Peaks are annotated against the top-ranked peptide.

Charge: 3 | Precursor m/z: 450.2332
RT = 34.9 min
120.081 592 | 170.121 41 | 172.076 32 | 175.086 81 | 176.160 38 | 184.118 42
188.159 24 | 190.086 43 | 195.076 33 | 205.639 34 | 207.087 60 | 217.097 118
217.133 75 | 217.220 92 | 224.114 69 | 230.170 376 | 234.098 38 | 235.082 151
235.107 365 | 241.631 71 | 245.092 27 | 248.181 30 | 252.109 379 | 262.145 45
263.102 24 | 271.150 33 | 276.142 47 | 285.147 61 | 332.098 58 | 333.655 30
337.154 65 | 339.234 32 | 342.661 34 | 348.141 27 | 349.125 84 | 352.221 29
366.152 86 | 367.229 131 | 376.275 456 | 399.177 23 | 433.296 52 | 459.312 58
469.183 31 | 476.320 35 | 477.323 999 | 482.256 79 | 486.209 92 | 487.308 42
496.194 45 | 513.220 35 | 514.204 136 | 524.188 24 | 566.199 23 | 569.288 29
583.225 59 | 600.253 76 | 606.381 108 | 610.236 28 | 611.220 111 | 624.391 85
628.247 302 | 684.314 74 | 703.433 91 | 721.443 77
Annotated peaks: imm. F at 120.081 | int(NH-CO) at 224.114 | cleaved tag at 230.170 | a(2) at 235.107 | b(2)-H2O at 245.092 | int(NH) at 252.109 | b(2) at 263.102 | y(4)-H2O 2+ at 352.221 | int(NHN) at 366.152 | y(1) at 376.275 | int(FNH) at 399.177 | y(2)-H2O at 459.312 | y(2) at 477.323 | a(4) at 486.209 | b(4)-H2O at 496.194 | int(FNHN) at 513.220 | b(4) at 514.204 | a(5) at 600.253 | y(3)-H2O at 606.381 | b(5)-H2O at 610.236 | b(5)-NH3 at 611.220 | y(3) at 624.391 | b(5) at 628.247 | y(4)-H2O at 703.433 | y(4) at 721.443
Putative peptide: DFNHNPFTK[TMT6plex] [high, 99%]
Modified residues: a TMT 6/10/11-plex tag on K9
Precursor mass error: +0.2 ppm
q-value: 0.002
From protein: Hemocyanin type 1 (A0A7R6RYX0)

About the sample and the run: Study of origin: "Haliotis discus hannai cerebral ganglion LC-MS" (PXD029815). The material is from Haliotis discus hannai. The sample: run type: fraction series; material: cerebral ganglion; time of day: 00:00 (group D) and 12:00 (group L) mixed in TMT set. The protease used was trypsin. MS2 spectra: HCD, acquired on LTQ FT.